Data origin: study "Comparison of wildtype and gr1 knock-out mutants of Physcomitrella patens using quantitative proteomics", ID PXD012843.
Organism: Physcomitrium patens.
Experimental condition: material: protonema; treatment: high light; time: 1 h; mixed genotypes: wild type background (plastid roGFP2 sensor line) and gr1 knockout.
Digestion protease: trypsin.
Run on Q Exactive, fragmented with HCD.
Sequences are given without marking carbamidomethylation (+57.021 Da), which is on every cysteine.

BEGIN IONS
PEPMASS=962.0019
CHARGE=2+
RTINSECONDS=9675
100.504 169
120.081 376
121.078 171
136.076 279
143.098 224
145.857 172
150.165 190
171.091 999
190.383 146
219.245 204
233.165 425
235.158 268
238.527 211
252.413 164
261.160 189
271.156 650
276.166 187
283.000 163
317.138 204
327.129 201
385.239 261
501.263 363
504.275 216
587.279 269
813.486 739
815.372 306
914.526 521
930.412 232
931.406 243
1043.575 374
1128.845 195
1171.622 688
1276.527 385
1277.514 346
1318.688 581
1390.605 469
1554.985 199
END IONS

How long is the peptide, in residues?
It has 17 residues.

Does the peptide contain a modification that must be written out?
No, none to report.

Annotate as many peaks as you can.
F immonium 120.081
a2 233.165
b2 261.160
y2 276.166
y4 504.275
b6-H2O 587.279
y7 813.486
y8 914.526
y9 1043.575
y10 1171.622
y11 1318.688

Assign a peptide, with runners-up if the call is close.
  FIGTDAFQETPIVEVTR [high, 99%]